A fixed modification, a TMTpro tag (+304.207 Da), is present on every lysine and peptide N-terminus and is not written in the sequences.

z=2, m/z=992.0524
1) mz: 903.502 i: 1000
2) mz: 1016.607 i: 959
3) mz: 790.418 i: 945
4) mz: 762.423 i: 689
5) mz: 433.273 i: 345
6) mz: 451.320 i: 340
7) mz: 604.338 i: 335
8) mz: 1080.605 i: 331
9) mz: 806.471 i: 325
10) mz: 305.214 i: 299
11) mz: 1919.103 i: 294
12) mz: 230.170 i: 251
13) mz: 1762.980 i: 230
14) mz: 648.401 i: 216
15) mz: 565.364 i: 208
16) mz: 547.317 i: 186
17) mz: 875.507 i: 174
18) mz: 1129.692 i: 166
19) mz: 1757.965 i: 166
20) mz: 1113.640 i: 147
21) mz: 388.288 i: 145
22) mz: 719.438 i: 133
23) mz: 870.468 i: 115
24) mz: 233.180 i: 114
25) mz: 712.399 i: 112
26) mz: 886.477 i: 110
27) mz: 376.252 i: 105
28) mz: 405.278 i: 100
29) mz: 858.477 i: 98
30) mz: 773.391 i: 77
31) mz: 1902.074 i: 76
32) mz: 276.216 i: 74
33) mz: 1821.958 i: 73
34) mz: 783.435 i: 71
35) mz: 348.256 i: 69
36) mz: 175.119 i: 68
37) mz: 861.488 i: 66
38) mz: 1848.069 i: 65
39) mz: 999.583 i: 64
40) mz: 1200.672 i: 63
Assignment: QNGWLPISAM(ox)NK (99%)
Modified residues: oxidation on M10
Monoisotopic mass: 1982.0905 Da
Intensity explained: 79%
Bonds covered: 10 of 11
Organism: Homo sapiens
Measured neutral mass: 1982.090 Da
Fragment matches:
tag ion 305.214
a1 405.278
b1 433.273
y1 451.320
b2 547.317
y2 565.364
b3 604.338
y3-64 648.401
y3 712.399
y4-64 719.438
a4 762.423
b4-17 773.391
y4 783.435
b4 790.418
y5-64 806.471
y5 870.468
a5 875.507
b5-17 886.477
b5 903.502
y7-64 1016.607
y7 1080.605
b7 1113.640
y8-64 1129.692
b8 1200.672

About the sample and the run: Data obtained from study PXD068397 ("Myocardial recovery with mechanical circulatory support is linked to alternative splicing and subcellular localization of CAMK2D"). The sample material stems from Homo sapiens. The proteins were cleaved with trypsin. These spectra were measured on Q Exactive HF-X. Note that fragments of known charge are reported as if singly charged.